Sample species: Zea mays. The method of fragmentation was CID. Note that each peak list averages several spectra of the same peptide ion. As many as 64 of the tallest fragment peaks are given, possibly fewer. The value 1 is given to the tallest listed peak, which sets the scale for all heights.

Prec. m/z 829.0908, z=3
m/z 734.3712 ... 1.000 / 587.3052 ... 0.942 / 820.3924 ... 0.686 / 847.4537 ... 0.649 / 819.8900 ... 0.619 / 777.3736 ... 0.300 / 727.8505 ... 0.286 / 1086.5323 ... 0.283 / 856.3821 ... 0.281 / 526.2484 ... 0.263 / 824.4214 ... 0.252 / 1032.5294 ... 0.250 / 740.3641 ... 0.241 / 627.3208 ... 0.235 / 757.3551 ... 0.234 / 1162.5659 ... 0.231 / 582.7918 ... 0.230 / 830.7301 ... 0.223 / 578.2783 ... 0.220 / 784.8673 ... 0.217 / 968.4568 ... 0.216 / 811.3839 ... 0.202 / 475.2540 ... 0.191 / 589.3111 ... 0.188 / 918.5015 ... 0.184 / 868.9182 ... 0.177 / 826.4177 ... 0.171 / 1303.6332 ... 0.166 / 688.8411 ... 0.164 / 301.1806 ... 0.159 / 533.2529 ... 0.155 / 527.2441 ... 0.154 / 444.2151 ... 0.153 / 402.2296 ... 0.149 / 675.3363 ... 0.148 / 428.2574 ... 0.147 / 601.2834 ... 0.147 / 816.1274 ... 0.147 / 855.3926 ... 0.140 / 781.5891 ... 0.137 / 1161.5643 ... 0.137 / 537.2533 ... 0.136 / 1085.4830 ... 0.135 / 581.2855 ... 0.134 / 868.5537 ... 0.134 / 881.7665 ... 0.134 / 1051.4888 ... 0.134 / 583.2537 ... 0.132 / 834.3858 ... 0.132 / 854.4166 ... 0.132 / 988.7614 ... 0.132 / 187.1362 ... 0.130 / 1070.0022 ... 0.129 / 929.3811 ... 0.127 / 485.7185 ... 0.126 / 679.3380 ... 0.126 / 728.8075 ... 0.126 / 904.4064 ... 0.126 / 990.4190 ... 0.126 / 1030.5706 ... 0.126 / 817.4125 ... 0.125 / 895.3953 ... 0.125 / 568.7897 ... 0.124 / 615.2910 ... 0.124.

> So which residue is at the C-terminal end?
K (lysine).

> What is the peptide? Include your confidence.
#1 VLHMVC(+57.02)DITIAAENAIFGQTGPK	very high, 99%

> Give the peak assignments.
301.18 = y3 | 402.23 = y4 | 587.31 = y6 | 734.37 = y7 | 847.45 = y8 | 918.50 = y9 | 1032.53 = y10 | 1161.56 = y11 | 581.29 = y11^2+ | 1303.63 = y13 | 740.36 = b6 | 855.39 = b7 | 968.46 = b8 | 627.32 = b11^2+ | 819.89 = b15^2+ | 1051.49 = b9-18 | 526.25 = b9-18^2+ | 582.79 = b10-18^2+ | 811.38 = b15-17^2+ | 820.39 = b15^2+ 13C